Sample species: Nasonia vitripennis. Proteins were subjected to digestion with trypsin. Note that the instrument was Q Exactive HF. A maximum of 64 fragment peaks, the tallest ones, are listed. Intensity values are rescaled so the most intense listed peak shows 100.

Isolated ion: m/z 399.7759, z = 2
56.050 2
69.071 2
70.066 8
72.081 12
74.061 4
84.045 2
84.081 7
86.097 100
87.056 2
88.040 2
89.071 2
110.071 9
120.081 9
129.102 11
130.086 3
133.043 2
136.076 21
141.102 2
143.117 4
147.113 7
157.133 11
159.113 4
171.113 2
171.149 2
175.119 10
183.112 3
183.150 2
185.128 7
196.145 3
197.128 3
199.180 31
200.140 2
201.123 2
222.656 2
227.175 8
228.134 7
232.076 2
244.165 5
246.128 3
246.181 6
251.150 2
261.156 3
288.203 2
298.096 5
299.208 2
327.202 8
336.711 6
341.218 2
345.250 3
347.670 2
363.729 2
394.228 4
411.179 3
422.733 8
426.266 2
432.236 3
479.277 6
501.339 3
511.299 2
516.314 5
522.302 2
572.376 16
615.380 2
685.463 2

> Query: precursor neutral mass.
Neutral mass: 797.537 Da; formula: (m/z − 1.00728) × 2.

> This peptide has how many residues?
Length: 8 residues.

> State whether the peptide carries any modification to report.
No modification to report.

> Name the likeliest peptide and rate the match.
LLAGVVVK
Est. probability: 98%
Also possible: none found

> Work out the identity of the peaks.
72.08 = immonium V; 84.08 = immonium K-NH3; 86.10 = immonium L/I; 129.10 = y1-H2O; 130.09 = y1-NH3; 147.11 = y1; 157.13 = int(LA-CO); 185.13 = int(LA); 199.18 = a2; 227.18 = b2; 228.13 = int(AGV); 246.18 = y2; 327.20 = int(AGVV); 341.22 = int(LAGV); 345.25 = y3; 501.34 = y5; 572.38 = y6; 685.46 = y7

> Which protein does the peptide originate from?
FAM192A/Fyv6 N-terminal domain-containing protein (100122645, A0A7M7G7E9), residues 146 to 153.

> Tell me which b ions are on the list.
b2.

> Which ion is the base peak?
m/z 86.097 represents immonium L/I, namely the immonium ion of leucine or isoleucine.